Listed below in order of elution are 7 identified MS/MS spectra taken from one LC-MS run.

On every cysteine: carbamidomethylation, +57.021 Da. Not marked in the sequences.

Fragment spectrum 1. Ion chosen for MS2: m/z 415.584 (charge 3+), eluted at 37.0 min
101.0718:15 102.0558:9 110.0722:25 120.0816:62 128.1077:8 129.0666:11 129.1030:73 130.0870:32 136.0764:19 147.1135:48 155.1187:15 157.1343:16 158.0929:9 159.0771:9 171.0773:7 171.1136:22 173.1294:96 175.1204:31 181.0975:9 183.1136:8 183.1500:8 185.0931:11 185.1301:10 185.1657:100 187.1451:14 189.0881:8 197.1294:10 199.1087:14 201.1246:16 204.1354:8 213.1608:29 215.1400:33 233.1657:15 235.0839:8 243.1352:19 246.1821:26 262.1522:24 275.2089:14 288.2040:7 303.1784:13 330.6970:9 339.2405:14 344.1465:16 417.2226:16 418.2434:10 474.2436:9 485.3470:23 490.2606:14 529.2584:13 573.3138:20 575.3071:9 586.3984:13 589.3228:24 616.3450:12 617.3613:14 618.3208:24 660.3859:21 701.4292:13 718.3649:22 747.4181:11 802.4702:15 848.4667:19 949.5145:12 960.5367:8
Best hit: VLAGTTDTPLKK via the M+1 peak - 0.99
Modified residues: none | Theoretical neutral mass: 1242.7184 Da | Measured neutral mass: 1243.730 Da (M+1 peak)
Labelled peaks:
ion	m/z
y(1)-H2O	129.10
y(1)-NH3	130.09
y(1)	147.11
a(2)	185.17
b(2)	213.16
y(2)	275.21
internal PLK	339.24
y(4)	485.35
y(5)	586.40
y(6)	701.43
y(7)	802.47
y(9)	960.54

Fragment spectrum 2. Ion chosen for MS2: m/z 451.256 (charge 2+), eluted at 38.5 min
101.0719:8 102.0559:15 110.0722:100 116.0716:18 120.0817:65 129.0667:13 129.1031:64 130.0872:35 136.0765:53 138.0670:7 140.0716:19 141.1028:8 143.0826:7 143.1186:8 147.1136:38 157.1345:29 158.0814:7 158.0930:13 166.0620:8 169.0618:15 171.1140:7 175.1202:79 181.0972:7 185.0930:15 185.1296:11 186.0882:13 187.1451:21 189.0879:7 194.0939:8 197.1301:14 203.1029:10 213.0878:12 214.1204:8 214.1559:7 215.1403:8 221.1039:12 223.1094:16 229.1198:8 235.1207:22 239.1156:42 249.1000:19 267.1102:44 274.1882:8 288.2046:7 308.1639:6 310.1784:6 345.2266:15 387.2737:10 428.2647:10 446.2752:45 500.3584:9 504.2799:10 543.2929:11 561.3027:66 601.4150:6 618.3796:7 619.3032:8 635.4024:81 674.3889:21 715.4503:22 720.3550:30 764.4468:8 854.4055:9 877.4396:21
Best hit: HEPHILR - 0.90
Modified residues: none | Theoretical neutral mass: 900.4930 Da | Measured neutral mass: 900.497 Da
Labelled peaks:
ion	m/z
immonium E	102.06
immonium H	110.07
y(1)-NH3	158.09
y(1)	175.12
a(2)	239.12
b(2)-H2O	249.10
b(2)	267.11
y(2)	288.20
y(5)-NH3	618.38
y(5)	635.40
y(6)	764.45

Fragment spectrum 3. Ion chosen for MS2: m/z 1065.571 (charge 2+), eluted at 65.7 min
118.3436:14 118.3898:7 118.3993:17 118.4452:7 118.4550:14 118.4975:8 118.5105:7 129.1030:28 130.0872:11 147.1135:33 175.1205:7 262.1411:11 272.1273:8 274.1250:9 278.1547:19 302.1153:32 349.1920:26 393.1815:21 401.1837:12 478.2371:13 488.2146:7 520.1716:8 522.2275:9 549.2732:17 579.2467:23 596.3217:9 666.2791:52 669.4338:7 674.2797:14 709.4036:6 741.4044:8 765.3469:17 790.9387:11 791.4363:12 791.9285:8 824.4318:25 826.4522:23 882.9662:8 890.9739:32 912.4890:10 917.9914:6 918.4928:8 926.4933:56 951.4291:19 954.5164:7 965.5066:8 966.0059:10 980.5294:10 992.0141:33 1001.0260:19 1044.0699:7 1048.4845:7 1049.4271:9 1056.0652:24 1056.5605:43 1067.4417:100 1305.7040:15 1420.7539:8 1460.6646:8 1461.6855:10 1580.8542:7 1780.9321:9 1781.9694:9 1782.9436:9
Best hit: KAGTTHLDRPVFGTVAEAMK via the M+1 peak - 0.99
Modified residues: none | Theoretical neutral mass: 2128.1099 Da | Measured neutral mass: 2129.127 Da (M+1 peak)
Labelled peaks:
ion	m/z
y(1)-H2O	129.10
y(1)-NH3	130.09
y(1)	147.11
internal AEA	272.13
y(2)	278.15
y(3)	349.19
y(4)	478.24
y(5)	549.27
b(6)	596.32
b(7)	709.40
b(14) 2+	741.40
b(15) 2+	790.94
b(15) 2+ isotope	791.44
b(8)	824.43
b(16) 2+	826.45
b(17) 2+	890.97
b(18)-NH3 2+	917.99
b(18)-NH3 2+ isotope	918.49
b(18) 2+	926.49
y(18) 2+	965.51
y(18) 2+ isotope	966.01
b(9)	980.53
b(19) 2+	992.01
y(19) 2+	1001.03
p-H2O 2+	1056.07
p-NH3 2+	1056.56
y(12)	1305.70
b(15)	1580.85
b(17)	1780.93

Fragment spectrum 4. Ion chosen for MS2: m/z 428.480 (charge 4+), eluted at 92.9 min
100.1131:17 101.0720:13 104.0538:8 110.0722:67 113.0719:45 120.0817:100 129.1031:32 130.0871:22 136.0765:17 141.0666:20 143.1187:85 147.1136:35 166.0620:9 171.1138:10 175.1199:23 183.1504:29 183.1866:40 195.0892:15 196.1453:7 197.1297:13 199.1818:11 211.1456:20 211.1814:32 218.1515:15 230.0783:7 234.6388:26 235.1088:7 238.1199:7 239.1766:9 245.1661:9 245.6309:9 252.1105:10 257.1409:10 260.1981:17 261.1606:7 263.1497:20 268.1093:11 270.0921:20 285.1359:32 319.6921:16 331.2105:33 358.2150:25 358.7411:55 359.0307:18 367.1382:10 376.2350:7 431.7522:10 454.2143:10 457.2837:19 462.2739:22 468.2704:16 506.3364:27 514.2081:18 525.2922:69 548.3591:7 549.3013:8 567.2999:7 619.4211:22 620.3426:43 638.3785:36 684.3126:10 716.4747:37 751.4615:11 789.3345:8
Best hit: GLFHNDFQLLGHGVR via the M+1 peak - 0.99
Modified residues: none | Theoretical neutral mass: 1708.8798 Da | Measured neutral mass: 1709.891 Da (M+1 peak)
Labelled peaks:
ion	m/z
immonium Q	101.07
immonium H	110.07
immonium F	120.08
a(2)	143.12
b(2)	171.11
y(1)	175.12
y(4) 2+	234.64
internal GHG	252.11
y(5) 2+	263.15
y(6) 2+	319.69
y(3)	331.21
internal HND	367.14
y(7) 2+	376.24
y(8)-NH3 2+	431.75
y(4)	468.27
internal FHND	514.21
y(5)	525.29
y(6)	638.38
b(6)	684.31
y(7)	751.46

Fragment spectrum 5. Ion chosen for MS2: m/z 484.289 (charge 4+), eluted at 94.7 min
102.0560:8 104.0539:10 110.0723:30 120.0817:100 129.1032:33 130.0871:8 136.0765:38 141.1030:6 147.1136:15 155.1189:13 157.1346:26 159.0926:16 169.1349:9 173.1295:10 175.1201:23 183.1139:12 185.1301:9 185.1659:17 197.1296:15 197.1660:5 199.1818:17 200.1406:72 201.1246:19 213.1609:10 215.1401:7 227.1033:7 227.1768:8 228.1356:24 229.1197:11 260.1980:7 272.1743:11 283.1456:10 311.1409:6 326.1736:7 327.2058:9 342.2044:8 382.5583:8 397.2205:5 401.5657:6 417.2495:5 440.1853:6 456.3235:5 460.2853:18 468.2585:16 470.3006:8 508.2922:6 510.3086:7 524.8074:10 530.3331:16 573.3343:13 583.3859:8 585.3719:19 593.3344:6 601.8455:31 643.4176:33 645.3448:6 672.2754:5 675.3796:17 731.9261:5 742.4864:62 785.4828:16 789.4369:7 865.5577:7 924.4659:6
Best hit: KLIDIFGPEHIQLRPR via the M+2 peak - 0.99
Modified residues: none | Theoretical neutral mass: 1931.1105 Da | Measured neutral mass: 1933.127 Da (M+2 peak)
Labelled peaks:
ion	m/z
immonium E	102.06
immonium H	110.07
immonium F	120.08
b(3)-H2O 2+	169.13
y(1)	175.12
y(2)	272.17
internal LID	342.20
y(9) 3+	382.56
y(10) 3+	401.57
y(7) 2+	460.29
b(4)	470.30
y(8) 2+	524.81
y(9) 2+	573.33
b(5)	583.39
y(10)-NH3 2+	593.33
y(10) 2+	601.85
y(11) 2+	675.38
y(12) 2+	731.93
y(13) 2+	789.44

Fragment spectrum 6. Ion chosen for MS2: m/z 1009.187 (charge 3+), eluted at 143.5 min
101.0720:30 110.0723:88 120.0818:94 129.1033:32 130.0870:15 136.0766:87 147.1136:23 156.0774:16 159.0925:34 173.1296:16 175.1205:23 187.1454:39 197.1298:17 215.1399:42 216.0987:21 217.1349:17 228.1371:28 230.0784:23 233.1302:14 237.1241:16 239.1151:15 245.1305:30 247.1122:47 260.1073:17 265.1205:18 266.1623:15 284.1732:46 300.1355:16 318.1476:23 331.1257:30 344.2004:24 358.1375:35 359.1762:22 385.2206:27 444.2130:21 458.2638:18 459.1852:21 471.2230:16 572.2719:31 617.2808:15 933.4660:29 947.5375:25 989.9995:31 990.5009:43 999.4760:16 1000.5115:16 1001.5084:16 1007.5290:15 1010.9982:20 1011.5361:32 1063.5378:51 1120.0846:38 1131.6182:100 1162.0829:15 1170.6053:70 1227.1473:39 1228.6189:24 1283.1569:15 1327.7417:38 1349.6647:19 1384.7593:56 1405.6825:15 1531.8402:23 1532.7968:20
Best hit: ITNDQLTLFINATMYRPFGTNVETHK via the M+1 peak - 0.90
Modified residues: none | Theoretical neutral mass: 3023.5175 Da | Measured neutral mass: 3024.539 Da (M+1 peak)
Labelled peaks:
ion	m/z
immonium Q	101.07
immonium H	110.07
immonium F	120.08
y(1)-H2O	129.10
y(1)-NH3	130.09
immonium Y	136.08
y(1)	147.11
a(2)	187.15
b(2)-H2O	197.13
b(2)	215.14
internal TN	216.10
internal PF-CO	217.13
internal IN	228.14
internal ND	230.08
internal TH	239.12
internal PF	245.13
y(2)-H2O	266.16
y(2)	284.17
internal TND	331.13
internal NDQ	358.14
y(3)	385.22
b(4)	444.21
internal TNDQ	459.19
internal NDQL	471.22
b(5)	572.27
y(16) 2+	933.47
y(17) 2+	990.00
y(17) 2+ isotope	990.50
y(18) 2+	1063.54
y(19) 2+	1120.08
y(20)-NH3 2+	1162.08
y(20) 2+	1170.61
y(21) 2+	1227.15

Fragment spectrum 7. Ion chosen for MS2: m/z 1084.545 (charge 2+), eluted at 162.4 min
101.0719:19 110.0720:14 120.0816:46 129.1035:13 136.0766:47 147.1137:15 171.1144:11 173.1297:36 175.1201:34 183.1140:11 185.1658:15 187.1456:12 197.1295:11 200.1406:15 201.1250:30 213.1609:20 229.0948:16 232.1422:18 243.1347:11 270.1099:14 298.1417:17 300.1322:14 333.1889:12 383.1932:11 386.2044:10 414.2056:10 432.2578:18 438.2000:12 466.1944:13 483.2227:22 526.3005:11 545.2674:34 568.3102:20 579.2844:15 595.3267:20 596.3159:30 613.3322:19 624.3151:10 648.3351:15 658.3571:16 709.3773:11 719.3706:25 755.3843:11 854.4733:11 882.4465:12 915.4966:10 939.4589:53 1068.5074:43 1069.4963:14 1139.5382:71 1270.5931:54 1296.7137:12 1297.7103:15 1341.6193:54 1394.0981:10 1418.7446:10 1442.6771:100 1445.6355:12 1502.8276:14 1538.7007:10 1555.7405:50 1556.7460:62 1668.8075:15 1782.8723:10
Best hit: SLANNLLTAMAEGYASEVSAR - 0.99
Modified residues: none | Theoretical neutral mass: 2167.0579 Da | Measured neutral mass: 2167.075 Da
Labelled peaks:
ion	m/z
immonium Y	136.08
a(2)	173.13
y(1)	175.12
b(2)-H2O	183.11
b(2)	201.13
internal NN	229.09
internal ANN	300.13
y(3)	333.19
b(4)	386.20
y(4)	432.26
b(5)-NH3	483.22
b(6)-H2O	595.33
b(6)-NH3	596.32
b(6)	613.33
y(6)	648.34
y(7)	719.37
y(8)	882.45
y(9)	939.46
y(10)	1068.51
y(11)	1139.54
y(12)	1270.59
y(13)	1341.62
y(14)	1442.68
y(15)-NH3	1538.70
y(15)	1555.74
y(15) isotope	1556.75
y(16)	1668.81
y(17)	1782.87

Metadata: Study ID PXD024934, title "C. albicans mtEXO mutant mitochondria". The sample originates from Candida albicans. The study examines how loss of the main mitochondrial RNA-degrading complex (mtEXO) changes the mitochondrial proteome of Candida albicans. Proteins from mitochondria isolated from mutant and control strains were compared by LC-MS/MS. The sample: material: isolated mitochondria; extract: FASP trypsin digest. Protease used: trypsin. Fragmentation: HCD; instrument: LTQ Orbitrap Elite.